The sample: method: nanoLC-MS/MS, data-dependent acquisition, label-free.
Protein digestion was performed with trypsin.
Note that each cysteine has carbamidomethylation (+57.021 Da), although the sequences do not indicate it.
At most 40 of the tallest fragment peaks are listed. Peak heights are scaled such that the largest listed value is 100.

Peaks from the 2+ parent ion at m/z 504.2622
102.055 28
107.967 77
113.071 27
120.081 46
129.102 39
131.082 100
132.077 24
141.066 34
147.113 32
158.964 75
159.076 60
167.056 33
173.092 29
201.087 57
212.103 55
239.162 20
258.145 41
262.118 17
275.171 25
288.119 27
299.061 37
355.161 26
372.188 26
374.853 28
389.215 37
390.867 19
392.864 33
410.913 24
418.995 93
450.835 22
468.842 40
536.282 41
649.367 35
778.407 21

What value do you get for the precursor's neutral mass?
1006.510 Da, the result of (m/z minus 1.00728) times 2.

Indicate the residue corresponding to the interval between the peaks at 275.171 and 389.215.
The difference is 114.044, which corresponds to asparagine (N), residue mass 114.043.

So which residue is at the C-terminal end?
Lysine, written K.

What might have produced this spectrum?
ASAELFNQK 0.99

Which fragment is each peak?
m/z 147.11: y1 +K
m/z 275.17: y2 +Q
m/z 389.22: y3 +N
m/z 536.28: y4 +F
m/z 649.37: y5 +L
m/z 778.41: y6 +E
m/z 159.08: b2 +AS
m/z 129.10: y1-H2O
m/z 258.15: y2-NH3
m/z 372.19: y3-NH3
m/z 141.07: b2-H2O
m/z 212.10: b3-H2O
m/z 131.08: a2
m/z 173.09: internal AE-CO
m/z 201.09: internal AE
m/z 262.12: internal FN
m/z 288.12: internal SAE
m/z 102.06: imm E
m/z 120.08: imm F

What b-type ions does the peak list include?
b2.

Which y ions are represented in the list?
y1, y2, y3, y4, y5 and y6.

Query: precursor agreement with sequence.
Calculated m/z 504.2615 implies an error of +1.5 ppm.